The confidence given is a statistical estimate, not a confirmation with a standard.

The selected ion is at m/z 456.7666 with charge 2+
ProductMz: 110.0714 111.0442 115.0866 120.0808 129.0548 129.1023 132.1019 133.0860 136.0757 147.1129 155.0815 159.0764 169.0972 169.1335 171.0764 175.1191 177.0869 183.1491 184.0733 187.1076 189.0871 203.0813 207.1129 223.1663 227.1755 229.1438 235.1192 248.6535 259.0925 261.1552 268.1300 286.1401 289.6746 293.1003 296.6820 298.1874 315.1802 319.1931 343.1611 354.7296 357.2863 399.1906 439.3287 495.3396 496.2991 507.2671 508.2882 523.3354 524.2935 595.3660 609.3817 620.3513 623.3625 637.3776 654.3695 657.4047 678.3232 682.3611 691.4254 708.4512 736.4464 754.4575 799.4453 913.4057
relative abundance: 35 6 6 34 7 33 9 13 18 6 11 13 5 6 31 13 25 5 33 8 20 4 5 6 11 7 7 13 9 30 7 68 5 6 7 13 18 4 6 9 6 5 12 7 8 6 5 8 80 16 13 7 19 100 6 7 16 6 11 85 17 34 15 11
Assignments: 177.0869 [y2+], 799.4453 [y8+], 523.3354 [b5+], 637.3776 [b6+], 319.1931 [b6++], 736.4464 [b7+], 159.0764 [y2-H2O+], 620.3513 [b6-NH3+], 183.1491 [a2+], 495.3396 [a5+], 609.3817 [a6+], 708.4512 [a7+]
Sequences that fit:
1. IPRGVNVSA [98%]
Formula: C39H69N13O12 | Share of listed intensity explained: 28% | Bonds covered: 4 of 8 | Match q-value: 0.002

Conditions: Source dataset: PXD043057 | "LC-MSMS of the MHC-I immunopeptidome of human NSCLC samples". The sample was taken from Homo sapiens. Recorded for this sample: material: lung tumor tissue; clinical group: non-small cell lung carcinoma; extract: MHC class I immunoprecipitation (W6/32), eluted peptides. Which protease was used? None; the peptides were measured undigested. Spectrometer: orbitrap.